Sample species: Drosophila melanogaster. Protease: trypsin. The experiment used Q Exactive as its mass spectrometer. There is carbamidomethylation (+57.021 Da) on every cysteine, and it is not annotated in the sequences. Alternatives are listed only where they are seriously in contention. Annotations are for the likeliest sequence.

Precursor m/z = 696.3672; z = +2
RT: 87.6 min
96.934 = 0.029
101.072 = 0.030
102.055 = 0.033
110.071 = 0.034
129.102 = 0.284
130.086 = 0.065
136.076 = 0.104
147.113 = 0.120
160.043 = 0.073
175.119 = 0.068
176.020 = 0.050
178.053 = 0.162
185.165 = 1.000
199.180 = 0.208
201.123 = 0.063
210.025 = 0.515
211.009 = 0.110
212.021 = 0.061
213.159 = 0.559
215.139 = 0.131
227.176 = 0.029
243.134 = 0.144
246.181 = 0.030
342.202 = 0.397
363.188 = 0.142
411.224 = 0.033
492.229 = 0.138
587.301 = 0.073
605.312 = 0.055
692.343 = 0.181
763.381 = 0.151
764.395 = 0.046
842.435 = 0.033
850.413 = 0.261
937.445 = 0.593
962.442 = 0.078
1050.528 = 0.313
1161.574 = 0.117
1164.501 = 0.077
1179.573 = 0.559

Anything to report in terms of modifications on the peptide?
No modification to report.

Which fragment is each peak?
a2+ at 185.165; y9+ at 937.445; b2+ at 213.159; y11+ at 1179.573; b3+ at 342.202; y10+ at 1050.528; y1-H2O+ at 129.102; y8+ at 850.413; y6+ at 692.343; y7+ at 763.381; internal-IE at 243.134; y3+ at 363.188; y4+ at 492.229; internal-IE-CO at 215.139; y1+ at 147.113; y5-H2O+ at 587.301; y1-NH3+ at 130.086; internal-LS at 201.123; y5+ at 605.312; immonium E at 102.055

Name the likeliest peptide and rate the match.
VIELSSASIESEK 99%

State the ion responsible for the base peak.
Ion a2+ is the peak at m/z 185.165: the first 2 residues (VI), charge 1+, minus CO.

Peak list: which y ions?
y1, y3, y4, y5, y6, y7, y8, y9, y10 and y11.

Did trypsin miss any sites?
There are none.